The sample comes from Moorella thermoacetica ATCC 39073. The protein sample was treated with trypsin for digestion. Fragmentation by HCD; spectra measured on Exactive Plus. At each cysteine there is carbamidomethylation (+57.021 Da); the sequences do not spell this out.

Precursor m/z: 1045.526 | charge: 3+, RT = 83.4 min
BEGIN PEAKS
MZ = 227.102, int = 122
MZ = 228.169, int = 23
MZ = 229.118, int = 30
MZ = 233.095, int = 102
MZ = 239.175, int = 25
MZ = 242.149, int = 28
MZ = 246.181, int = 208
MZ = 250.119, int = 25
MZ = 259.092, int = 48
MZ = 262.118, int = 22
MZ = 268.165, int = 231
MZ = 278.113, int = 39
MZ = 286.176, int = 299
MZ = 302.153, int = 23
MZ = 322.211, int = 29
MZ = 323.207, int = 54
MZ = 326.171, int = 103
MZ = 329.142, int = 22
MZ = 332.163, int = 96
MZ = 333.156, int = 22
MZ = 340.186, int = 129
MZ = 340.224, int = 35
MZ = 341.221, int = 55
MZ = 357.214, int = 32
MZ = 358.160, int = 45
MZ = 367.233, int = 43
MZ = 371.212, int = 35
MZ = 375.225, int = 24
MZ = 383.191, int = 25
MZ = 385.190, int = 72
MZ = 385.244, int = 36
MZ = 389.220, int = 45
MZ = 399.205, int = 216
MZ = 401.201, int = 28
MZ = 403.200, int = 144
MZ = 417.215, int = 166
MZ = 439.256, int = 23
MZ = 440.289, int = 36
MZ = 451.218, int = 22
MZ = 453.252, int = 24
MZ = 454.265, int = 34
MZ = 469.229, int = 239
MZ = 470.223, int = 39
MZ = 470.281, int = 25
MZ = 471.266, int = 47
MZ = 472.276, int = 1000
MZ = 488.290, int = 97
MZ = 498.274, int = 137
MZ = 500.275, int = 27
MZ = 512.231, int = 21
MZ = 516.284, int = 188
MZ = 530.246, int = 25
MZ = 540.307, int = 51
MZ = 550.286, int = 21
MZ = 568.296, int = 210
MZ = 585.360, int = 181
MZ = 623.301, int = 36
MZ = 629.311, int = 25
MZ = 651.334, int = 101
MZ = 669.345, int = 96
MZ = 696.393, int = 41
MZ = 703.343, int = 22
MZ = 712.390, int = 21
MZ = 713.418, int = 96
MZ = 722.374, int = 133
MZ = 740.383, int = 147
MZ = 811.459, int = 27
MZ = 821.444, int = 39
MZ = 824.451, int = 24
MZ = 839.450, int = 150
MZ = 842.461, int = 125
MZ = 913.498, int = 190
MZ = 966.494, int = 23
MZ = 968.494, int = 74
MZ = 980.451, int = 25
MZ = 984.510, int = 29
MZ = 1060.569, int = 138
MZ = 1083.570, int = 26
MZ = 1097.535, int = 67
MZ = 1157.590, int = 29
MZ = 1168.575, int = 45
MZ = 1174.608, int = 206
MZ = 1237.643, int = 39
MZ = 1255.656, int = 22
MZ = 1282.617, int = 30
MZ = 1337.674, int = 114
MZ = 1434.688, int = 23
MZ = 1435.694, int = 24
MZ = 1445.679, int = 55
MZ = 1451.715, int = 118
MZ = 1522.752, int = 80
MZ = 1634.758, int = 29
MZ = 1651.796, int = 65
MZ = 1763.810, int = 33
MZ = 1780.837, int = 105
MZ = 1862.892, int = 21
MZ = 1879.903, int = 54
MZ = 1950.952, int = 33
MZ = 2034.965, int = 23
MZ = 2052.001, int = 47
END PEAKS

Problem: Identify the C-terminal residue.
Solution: Lysine (K)

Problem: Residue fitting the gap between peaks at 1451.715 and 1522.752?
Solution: They sit 71.037 apart, and that matches alanine (A) (residue mass 71.037).

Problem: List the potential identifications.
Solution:
1. ALTMVPLEEVTAVEEANYNFAEQLPEVK (confidence 99%)

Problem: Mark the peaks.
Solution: 246.181 is y2, 375.225 is y3, 472.276 is y4, 585.360 is y5, 713.418 is y6, 357.214 is y6^2, 842.461 is y7, 913.498 is y8, 1060.569 is y9, 1174.608 is y10, 1337.674 is y11, 669.345 is y11^2, 1451.715 is y12, 1522.752 is y13, 1651.796 is y14, 1780.837 is y15, 1879.903 is y16, 1950.952 is y17, 2052.001 is y18, 286.176 is b3, 417.215 is b4, 516.284 is b5, 984.510 is b9, 1083.570 is b10, 1255.656 is b12, 228.169 is y2-H2O, 454.265 is y4-H2O, 696.393 is y6-NH3, 824.451 is y7-H2O, 1157.590 is y10-NH3, 1434.688 is y12-NH3, 1634.758 is y14-NH3, 1763.810 is y15-NH3, 1862.892 is y16-NH3, 2034.965 is y18-NH3, 268.165 is b3-H2O, 399.205 is b4-H2O, 498.274 is b5-H2O, 966.494 is b9-H2O, 1237.643 is b12-H2O, 389.220 is a4, 488.290 is a5, 227.102 is internal PE, 229.118 is internal EV, 233.095 is internal TM, 242.149 is internal QL, 250.119 is internal NY-CO, 259.092 is internal EE, 262.118 is internal NF, 278.113 is internal NY, 326.171 is internal PEV, 329.142 is internal AEQ, 332.163 is internal TMV, 333.156 is internal NFA, 340.186 is internal PLE, 358.160 is internal EEV, 401.201 is internal EVTA, 439.256 is internal VPLE, 469.229 is internal PLEE, 568.296 is internal PLEEV, 1435.694 is y12-NH3 isotope

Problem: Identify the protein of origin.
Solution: Pyruvate:ferredoxin oxidoreductase (Moth_0064, Q2RMD6), residues 758 to 785; it is shared, with other genes numbering 1.

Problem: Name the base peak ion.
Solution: m/z 472.276 is due to y4, that is, the last 4 residues (PEVK), charge 1+.

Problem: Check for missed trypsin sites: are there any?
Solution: No site was missed.